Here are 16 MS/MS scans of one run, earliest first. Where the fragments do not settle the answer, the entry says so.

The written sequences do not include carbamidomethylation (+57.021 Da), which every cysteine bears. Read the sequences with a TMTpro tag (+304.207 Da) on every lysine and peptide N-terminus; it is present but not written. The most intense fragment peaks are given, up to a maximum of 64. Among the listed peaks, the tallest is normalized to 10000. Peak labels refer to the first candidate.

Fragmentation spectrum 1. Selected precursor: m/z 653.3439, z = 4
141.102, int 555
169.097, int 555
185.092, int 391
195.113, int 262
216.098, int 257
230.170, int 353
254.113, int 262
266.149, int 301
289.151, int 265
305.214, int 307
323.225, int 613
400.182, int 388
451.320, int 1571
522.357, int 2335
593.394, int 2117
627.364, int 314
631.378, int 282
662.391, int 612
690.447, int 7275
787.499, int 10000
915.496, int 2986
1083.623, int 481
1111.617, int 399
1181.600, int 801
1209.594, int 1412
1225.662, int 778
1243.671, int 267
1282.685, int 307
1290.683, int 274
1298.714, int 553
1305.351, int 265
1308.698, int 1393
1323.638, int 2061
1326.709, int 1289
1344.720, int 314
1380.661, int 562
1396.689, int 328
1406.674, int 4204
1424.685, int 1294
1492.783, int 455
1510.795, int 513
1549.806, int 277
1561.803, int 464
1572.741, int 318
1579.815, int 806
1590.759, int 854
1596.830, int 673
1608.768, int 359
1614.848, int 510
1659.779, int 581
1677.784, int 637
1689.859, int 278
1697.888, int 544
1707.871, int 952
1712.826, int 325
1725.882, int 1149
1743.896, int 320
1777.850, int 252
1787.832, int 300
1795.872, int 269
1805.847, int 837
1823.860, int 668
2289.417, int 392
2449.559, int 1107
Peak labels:
451.32 y1
522.36 y2
593.39 y3
690.45 y4
787.50 y5
662.39 b3
1209.59 b8
1323.64 b9
1424.69 b10
1608.77 b12
1823.86 b14
915.50 b6-H3PO4
1111.62 b8-H3PO4
1225.66 b9-H3PO4
1326.71 b10-H3PO4
1406.67 b10-H2O
1510.80 b12-H3PO4
1590.76 b12-H2O
1677.78 b13-H2O
1725.88 b14-H3PO4
1805.85 b14-H2O
1181.60 a8
1396.69 a10
1795.87 a14
141.10 internal PA-CO
169.10 internal PA
185.09 internal PS
195.11 internal PP
216.10 internal NT
266.15 internal PPA
400.18 internal NTPS
305.21 whole tag
Candidate: NSRPSS(ph)PVNTPSSQPPAAK (80%) / NSRPS(ph)SPVNTPSSQPPAAK (15%)
These differ only in where the modification sits.

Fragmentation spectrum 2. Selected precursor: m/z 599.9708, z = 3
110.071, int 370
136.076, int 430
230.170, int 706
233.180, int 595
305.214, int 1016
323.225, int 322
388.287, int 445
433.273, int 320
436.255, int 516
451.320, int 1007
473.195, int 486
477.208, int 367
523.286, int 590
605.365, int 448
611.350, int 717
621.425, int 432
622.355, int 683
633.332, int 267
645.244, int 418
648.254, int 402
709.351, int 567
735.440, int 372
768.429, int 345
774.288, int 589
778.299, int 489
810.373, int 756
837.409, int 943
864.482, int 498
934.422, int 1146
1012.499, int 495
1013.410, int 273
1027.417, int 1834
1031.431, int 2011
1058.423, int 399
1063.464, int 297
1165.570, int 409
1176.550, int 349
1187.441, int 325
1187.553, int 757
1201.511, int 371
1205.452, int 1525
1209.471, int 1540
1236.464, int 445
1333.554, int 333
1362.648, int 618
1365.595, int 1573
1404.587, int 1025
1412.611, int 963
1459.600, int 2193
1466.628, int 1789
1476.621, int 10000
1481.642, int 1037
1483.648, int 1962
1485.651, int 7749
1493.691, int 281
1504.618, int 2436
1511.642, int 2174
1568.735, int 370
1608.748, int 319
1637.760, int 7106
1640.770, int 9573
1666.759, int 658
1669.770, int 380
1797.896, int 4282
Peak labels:
451.32 y1
611.35 y2
934.42 y5
1063.46 y6
1176.55 y7
1362.65 y9
436.26 b1
523.29 b2
622.36 b3
735.44 b4
864.48 b5
1187.55 b8
1797.90 precursor
305.21 whole tag
Candidate: MSVIEEGDCK plus a sodium ion in place of a proton (+21.982 Da), site not determined (40%)

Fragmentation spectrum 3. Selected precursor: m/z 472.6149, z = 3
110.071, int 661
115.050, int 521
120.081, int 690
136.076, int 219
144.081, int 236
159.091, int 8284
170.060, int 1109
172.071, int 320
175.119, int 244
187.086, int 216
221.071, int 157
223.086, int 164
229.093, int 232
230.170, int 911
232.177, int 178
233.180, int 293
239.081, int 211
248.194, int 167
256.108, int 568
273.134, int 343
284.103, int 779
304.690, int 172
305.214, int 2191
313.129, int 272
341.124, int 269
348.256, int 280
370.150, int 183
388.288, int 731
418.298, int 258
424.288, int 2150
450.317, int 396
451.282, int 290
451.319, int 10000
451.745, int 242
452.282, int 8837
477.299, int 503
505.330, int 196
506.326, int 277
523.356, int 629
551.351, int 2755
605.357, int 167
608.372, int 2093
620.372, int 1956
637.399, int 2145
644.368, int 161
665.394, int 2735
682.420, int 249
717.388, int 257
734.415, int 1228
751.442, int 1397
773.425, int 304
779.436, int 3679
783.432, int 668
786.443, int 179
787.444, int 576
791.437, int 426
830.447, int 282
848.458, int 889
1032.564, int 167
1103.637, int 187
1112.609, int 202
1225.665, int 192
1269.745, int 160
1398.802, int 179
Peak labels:
451.32 y1
637.40 y2
751.44 y3
452.28 b1
551.35 b2
608.37 b3
665.39 b4
779.44 b5
620.37 y2-NH3
734.42 y3-NH3
791.44 y4-NH3
848.46 y5-NH3
424.29 a1
523.36 a2
115.05 internal GG
172.07 internal GN
229.09 internal GGN
120.08 Imm-F
159.09 Imm-W
305.21 whole tag
Candidate: FVGGNWK (99%)
Precursor mass error: +0.7 ppm
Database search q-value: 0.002

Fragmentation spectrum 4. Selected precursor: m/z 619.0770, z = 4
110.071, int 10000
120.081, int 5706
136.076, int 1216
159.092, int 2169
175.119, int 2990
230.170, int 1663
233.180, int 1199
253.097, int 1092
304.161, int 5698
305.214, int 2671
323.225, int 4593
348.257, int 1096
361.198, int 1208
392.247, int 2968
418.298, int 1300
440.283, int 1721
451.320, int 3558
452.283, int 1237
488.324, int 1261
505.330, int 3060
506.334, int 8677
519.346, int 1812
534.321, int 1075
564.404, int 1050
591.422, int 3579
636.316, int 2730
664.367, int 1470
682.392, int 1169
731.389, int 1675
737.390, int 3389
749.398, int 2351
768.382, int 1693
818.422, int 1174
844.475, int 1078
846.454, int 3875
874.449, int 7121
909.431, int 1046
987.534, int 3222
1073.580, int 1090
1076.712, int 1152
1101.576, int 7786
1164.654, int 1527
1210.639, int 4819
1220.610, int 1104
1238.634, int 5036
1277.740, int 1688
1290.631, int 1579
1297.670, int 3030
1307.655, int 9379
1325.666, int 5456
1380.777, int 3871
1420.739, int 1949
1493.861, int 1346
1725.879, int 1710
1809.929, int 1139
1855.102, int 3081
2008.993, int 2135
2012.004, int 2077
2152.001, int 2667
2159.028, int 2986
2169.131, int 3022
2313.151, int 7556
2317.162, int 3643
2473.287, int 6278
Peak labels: none made
Candidate: no peptide assigned

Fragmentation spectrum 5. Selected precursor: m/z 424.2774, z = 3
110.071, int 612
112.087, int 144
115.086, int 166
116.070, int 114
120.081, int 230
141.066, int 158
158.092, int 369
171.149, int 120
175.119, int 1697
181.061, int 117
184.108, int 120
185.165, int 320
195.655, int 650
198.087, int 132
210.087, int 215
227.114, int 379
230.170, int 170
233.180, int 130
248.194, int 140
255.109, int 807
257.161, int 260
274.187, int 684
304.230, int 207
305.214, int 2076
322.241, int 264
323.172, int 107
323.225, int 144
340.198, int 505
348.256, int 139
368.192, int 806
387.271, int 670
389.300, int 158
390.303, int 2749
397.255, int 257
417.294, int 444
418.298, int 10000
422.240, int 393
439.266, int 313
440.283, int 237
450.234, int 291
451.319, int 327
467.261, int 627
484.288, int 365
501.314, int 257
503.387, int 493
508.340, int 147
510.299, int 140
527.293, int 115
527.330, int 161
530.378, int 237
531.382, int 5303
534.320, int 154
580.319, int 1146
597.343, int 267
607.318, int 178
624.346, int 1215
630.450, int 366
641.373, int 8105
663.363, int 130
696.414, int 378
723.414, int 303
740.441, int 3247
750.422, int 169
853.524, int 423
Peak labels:
175.12 y1
274.19 y2
387.27 y3
501.31 y4
641.37 y6
740.44 y7
853.52 y8
418.30 b1
531.38 b2
630.45 b3
158.09 y1-NH3
257.16 y2-NH3
484.29 y4-NH3
624.35 y6-NH3
723.41 y7-NH3
390.30 a1
503.39 a2
141.07 internal GT(-h2o)
198.09 internal T(-h2o)N
255.11 internal GT(-h2o)N
368.19 internal GT(-h2o)NL
112.09 Imm-R-NH3
305.21 whole tag
Candidate: ILVGT(-h2o)NLVR (90%)
Precursor mass error: +0.8 ppm
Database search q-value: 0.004

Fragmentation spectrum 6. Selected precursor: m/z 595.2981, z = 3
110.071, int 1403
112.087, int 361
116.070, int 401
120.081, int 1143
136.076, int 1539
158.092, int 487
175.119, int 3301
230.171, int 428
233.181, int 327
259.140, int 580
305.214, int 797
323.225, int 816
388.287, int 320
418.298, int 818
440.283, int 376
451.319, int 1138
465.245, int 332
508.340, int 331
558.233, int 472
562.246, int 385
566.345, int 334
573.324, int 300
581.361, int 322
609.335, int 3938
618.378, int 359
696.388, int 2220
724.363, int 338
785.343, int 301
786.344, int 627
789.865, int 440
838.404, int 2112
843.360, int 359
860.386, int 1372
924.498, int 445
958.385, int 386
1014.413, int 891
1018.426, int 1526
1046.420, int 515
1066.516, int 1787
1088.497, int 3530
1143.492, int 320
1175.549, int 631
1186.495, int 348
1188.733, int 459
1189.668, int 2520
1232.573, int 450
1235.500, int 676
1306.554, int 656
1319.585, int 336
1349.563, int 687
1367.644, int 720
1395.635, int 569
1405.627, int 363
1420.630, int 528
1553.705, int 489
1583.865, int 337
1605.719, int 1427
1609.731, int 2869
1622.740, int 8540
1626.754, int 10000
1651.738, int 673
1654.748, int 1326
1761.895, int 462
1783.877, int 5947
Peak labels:
175.12 y1
609.34 y5
724.36 y6
838.40 y7
1088.50 y9
418.30 b1
581.36 b2
696.39 b3
1175.55 b7
1232.57 b8
1395.64 b9
158.09 y1-NH3
259.14 y2-NH3
958.39 y8-NH3
1186.50 y10-NH3
1349.56 y11-NH3
1367.64 a9
1783.88 precursor
112.09 Imm-R-NH3
136.08 Imm-Y
305.21 whole tag
Candidate: LYDLDNDGYITR, carrying a sodium ion in place of a proton (+21.982 Da) at an undetermined site (90%)

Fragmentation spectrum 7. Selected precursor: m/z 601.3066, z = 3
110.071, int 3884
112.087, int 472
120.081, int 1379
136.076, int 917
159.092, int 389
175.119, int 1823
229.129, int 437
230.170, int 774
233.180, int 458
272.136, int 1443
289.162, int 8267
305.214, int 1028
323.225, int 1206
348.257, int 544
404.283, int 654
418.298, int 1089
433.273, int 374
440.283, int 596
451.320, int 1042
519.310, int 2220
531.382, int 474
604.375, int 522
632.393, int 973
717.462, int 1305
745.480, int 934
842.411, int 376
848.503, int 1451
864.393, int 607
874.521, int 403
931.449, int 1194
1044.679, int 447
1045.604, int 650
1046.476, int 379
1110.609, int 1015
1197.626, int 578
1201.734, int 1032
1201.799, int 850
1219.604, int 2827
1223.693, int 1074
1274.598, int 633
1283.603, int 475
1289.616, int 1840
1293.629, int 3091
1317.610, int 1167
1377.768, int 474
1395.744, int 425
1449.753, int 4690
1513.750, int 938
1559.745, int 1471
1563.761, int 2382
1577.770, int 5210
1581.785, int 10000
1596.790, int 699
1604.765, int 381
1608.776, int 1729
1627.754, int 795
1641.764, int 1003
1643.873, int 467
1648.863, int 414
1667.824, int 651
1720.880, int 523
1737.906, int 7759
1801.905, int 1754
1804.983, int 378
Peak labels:
175.12 y1
289.16 y2
1283.60 y10
404.28 b1
519.31 b2
632.39 b3
745.48 b4
1513.75 b10
272.14 y2-NH3
842.41 y7-CH4SO
1219.60 y10-CH4SO
1449.75 b10-CH4SO
1801.91 precursor
112.09 Imm-R-NH3
305.21 whole tag
Candidate: VDILENQLM(ox)DNR + a sodium ion in place of a proton (+21.982 Da) (site open) (90%)

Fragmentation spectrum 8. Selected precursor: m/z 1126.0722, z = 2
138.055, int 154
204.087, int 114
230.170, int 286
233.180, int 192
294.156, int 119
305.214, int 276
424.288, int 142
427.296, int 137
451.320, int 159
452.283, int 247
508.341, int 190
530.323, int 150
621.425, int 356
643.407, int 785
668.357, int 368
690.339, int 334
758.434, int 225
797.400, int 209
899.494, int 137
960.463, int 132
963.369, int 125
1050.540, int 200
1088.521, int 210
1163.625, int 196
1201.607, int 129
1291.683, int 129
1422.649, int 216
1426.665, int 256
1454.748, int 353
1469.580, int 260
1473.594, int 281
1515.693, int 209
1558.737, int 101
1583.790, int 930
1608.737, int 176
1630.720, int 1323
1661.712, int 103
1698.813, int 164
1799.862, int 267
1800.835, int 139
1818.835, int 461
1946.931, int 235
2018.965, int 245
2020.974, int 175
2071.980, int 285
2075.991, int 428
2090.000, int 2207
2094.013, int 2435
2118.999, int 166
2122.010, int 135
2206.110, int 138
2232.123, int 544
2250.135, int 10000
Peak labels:
451.32 y1
508.34 y2
621.43 y3
1050.54 y6
1163.63 y7
1291.68 y8
1454.75 y9
1583.79 y10
1698.81 y11
1799.86 y12
452.28 b1
668.36 b3
797.40 b4
960.46 b5
1088.52 b6
1201.61 b7
1515.69 b9
1630.72 b10
1800.84 b12
424.29 a1
305.21 whole tag
Candidate: FTDEYQLYEDIGK with a sodium ion in place of a proton (+21.982 Da) (unlocalised) (90%)

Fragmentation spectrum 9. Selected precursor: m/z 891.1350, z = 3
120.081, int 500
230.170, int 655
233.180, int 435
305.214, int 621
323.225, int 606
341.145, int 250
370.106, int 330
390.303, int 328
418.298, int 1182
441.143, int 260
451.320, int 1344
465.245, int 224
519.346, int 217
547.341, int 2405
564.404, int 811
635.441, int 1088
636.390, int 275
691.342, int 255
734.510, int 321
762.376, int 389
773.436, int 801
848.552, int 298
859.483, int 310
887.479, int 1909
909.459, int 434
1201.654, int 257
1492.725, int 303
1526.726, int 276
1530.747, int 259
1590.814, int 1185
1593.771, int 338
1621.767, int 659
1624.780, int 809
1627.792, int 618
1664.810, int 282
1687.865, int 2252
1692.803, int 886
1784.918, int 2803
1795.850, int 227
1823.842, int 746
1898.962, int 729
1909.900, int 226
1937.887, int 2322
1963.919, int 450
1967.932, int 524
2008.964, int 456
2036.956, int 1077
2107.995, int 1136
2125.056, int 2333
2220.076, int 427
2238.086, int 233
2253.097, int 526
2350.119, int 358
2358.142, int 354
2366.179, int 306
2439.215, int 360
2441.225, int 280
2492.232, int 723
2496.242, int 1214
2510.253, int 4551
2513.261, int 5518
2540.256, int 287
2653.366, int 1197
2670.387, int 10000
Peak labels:
451.32 y1
564.40 y2
635.44 y3
734.51 y4
848.55 y5
1590.81 y11
1687.87 y12
1784.92 y13
1898.96 y14
2125.06 y16
418.30 b1
547.34 b2
773.44 b4
887.48 b5
1492.73 b10
1621.77 b11
1692.80 b12
1823.84 b13
1937.89 b14
2036.96 b15
2108.00 b16
390.30 a1
519.35 a2
859.48 a5
1593.77 a11
1664.81 a12
1795.85 a13
1909.90 a14
2008.96 a15
341.15 internal PEN
305.21 whole tag
Candidate: LEPENPPPYEEAMNVALK, carrying a sodium ion in place of a proton (+21.982 Da) at an undetermined site (90%)

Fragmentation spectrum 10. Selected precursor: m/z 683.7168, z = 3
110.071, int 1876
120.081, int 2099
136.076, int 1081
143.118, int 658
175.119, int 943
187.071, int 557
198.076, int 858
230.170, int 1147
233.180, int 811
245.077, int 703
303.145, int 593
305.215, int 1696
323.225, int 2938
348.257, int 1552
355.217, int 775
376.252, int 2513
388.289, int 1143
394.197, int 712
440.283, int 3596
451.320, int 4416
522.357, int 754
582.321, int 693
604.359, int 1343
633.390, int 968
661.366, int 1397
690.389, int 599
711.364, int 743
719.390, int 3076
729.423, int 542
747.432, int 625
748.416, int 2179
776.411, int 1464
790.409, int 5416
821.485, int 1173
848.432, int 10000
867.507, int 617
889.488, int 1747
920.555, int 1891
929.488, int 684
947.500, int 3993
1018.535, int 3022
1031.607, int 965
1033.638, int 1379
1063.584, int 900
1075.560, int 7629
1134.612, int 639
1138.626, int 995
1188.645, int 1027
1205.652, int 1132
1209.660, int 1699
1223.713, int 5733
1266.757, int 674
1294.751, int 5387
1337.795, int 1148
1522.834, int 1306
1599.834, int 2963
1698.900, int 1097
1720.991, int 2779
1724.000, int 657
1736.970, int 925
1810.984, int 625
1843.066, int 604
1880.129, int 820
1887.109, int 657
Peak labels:
451.32 y1
522.36 y2
748.42 y4
1031.61 y7
604.36 b3
719.39 b4
848.43 b5
947.50 b6
1018.54 b7
1075.56 b8
1188.65 b9
633.39 y3-H2O
929.49 b6-H2O
305.22 whole tag
Candidate: EGLDEVAGIIN(-nh3)EAK (75%)

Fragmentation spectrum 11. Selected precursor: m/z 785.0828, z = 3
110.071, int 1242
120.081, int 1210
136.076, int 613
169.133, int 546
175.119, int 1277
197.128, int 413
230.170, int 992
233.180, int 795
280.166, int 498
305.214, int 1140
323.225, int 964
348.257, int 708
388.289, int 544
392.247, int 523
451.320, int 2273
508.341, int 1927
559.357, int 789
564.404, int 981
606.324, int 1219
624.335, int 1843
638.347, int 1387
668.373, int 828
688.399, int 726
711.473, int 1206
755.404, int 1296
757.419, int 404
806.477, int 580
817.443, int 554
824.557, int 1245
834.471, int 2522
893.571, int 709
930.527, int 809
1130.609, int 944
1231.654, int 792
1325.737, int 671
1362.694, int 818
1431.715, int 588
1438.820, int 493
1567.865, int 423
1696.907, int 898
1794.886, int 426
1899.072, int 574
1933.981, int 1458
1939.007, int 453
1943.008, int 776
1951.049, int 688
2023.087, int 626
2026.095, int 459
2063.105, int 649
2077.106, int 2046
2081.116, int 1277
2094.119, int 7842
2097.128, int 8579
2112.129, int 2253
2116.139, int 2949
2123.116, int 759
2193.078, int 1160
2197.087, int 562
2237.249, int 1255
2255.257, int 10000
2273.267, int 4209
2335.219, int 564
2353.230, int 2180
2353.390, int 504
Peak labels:
175.12 y1
559.36 y5
688.40 y6
817.44 y7
930.53 y8
1130.61 y10
1231.65 y11
1362.69 y12
392.25 b1
824.56 b2
1794.89 b10
1431.72 y13-H3PO4
893.57 b3-H3PO4
1325.74 b7-H3PO4
1438.82 b8-H3PO4
1567.87 b9-H3PO4
1696.91 b10-H3PO4
2353.23 precursor
305.21 whole tag
Candidate: SKS(ph)MTAELEELASIR (98%)
Precursor mass error: +0.4 ppm
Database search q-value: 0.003

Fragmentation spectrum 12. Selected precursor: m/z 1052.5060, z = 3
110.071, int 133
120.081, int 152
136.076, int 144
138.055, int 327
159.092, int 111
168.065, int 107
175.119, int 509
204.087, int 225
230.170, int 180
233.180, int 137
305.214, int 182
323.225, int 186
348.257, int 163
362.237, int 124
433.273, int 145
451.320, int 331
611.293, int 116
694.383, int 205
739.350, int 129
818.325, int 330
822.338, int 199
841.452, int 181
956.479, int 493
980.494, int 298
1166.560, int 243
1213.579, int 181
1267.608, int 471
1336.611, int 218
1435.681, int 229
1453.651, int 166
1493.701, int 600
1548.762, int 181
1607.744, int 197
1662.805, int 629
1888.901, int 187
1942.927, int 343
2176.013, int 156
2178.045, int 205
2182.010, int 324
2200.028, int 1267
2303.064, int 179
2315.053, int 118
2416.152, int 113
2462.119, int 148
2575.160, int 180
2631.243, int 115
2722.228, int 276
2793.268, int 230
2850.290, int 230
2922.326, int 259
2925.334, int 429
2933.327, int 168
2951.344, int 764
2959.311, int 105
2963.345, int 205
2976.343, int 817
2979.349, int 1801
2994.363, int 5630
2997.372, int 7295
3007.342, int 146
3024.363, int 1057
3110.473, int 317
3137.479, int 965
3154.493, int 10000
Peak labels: none made
Candidate: none found

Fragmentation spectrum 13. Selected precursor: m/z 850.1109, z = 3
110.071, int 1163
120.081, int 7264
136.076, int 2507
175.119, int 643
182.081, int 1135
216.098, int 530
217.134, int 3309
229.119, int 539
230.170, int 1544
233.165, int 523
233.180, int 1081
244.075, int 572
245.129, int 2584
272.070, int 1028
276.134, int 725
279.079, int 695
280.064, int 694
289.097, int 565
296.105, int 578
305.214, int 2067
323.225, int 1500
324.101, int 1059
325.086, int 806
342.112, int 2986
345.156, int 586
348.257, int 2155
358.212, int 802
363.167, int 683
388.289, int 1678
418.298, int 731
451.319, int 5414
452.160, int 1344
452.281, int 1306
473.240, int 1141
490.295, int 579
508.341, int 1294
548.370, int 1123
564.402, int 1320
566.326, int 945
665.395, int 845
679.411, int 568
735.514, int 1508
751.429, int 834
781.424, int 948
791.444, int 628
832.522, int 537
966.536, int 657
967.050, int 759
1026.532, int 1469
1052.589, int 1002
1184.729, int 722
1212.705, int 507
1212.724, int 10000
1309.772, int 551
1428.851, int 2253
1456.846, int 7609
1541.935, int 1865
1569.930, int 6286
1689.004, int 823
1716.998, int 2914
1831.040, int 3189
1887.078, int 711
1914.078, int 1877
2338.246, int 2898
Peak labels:
182.08 y1
342.11 y2
452.28 b1
566.33 b2
665.40 b3
1212.72 b5
1309.77 b6
1456.85 b7
1569.93 b8
1717.00 b9
1831.04 b10
324.10 y2-H2O
452.16 y3-H2O
1914.08 b11-H2O
1184.73 a5
1428.85 a7
1541.94 a8
1689.00 a9
216.10 internal NT
217.13 internal PF-CO
245.13 internal PF
276.13 internal FQ
289.10 internal QC
345.16 internal FNT-H2O
358.21 internal PFI
363.17 internal FNT
120.08 Imm-F
136.08 Imm-Y
305.21 whole tag
Candidate: FNVDKPFIFNTFQCY (99%)
Precursor mass error: -0.3 ppm
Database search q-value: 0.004

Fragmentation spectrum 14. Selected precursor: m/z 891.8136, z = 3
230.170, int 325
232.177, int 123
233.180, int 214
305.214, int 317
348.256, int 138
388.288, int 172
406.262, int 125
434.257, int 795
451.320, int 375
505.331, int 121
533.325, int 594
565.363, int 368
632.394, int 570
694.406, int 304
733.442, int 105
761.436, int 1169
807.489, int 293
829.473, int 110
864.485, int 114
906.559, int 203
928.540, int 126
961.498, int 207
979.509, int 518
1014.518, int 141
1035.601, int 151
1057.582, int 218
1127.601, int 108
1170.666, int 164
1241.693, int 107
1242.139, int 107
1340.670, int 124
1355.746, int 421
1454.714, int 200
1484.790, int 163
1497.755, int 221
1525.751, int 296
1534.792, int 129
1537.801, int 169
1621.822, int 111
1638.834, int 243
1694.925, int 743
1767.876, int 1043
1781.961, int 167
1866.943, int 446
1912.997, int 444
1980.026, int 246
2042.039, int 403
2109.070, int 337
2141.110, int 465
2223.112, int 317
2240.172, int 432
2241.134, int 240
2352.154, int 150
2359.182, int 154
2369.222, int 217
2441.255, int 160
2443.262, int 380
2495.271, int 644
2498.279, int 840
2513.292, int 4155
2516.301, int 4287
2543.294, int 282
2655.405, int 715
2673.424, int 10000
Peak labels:
451.32 y1
565.36 y2
694.41 y3
807.49 y4
906.56 y5
1035.60 y6
1484.79 y10
1694.93 y12
1781.96 y13
1913.00 y14
2042.04 y15
2141.11 y16
2240.17 y17
434.26 b1
533.33 b2
632.39 b3
761.44 b4
979.51 b6
1340.67 b9
1454.71 b10
1525.75 b11
1638.83 b12
1767.88 b13
1866.94 b14
1980.03 b15
2109.07 b16
2223.11 b17
961.50 b6-H2O
406.26 a1
505.33 a2
733.44 a4
1497.76 a11
2673.42 precursor
305.21 whole tag
Candidate: EVVEMSPLENAIEVLENK and a sodium ion in place of a proton (+21.982 Da), position not fixed by the fragments (90%)

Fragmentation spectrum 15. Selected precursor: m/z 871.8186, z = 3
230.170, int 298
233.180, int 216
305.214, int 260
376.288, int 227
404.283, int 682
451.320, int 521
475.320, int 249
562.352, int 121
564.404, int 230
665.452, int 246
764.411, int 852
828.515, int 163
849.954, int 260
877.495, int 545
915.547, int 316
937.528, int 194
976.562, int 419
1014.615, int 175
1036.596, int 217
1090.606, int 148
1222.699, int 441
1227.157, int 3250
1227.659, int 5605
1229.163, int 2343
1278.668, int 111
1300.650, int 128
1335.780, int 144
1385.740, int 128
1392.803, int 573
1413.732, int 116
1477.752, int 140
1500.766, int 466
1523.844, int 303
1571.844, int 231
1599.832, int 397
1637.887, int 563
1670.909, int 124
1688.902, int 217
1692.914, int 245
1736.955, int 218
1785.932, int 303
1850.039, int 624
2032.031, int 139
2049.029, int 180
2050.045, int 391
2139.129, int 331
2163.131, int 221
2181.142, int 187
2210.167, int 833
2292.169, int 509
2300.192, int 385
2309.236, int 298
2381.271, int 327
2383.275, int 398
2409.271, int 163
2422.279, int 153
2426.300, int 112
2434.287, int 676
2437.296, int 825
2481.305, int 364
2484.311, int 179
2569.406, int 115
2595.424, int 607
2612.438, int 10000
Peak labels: none made
Candidate: no confident match

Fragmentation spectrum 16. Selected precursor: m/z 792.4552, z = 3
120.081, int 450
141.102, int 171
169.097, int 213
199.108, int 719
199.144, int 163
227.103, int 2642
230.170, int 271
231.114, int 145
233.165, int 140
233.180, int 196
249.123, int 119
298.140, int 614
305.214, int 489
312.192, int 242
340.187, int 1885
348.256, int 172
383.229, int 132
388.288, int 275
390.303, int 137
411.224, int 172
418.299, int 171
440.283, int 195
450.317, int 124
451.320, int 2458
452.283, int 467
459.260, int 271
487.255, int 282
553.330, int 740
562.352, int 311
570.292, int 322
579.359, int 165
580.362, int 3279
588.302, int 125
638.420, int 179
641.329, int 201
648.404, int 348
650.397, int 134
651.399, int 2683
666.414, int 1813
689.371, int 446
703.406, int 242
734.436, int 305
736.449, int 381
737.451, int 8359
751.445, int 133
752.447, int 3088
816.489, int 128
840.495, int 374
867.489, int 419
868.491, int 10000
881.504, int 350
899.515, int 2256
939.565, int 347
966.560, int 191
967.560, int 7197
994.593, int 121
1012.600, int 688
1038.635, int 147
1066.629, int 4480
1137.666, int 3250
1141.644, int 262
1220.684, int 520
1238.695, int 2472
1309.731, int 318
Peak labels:
451.32 y1
580.36 y2
651.40 y3
752.45 y4
899.52 y5
1012.60 y6
1141.64 y7
1238.70 y8
1309.73 y9
452.28 b1
553.33 b2
666.41 b3
737.45 b4
868.49 b5
967.56 b6
1066.63 b7
1137.67 b8
562.35 y2-H2O
734.44 y4-H2O
881.50 y5-H2O
994.59 y6-H2O
1220.68 y8-H2O
648.40 b3-H2O
638.42 a3
840.50 a5
939.57 a6
1038.64 a7
141.10 internal AP-CO
169.10 internal AP
199.11 internal PE-CO
199.14 internal VV
227.10 internal PE
231.11 internal FT-H2O
249.12 internal FT
298.14 internal APE
340.19 internal PEL
411.22 internal APEL
487.26 internal PELF
588.30 internal PELFT
120.08 Imm-F
305.21 whole tag
Candidate: FTIAMVVAPELFTAEK (99%)
Precursor mass error: -1.2 ppm
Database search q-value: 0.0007

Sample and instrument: The specimen is from Rattus norvegicus. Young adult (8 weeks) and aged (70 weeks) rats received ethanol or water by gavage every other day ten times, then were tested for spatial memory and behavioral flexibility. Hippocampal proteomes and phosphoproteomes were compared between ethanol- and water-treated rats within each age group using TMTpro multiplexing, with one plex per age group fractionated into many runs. The sample: material: hippocampus; time: aged (70 weeks old at start); tmt mix: ethanol gavage and water gavage rats; fraction: 20. Protease for the digest: trypsin. Run on Q Exactive HF.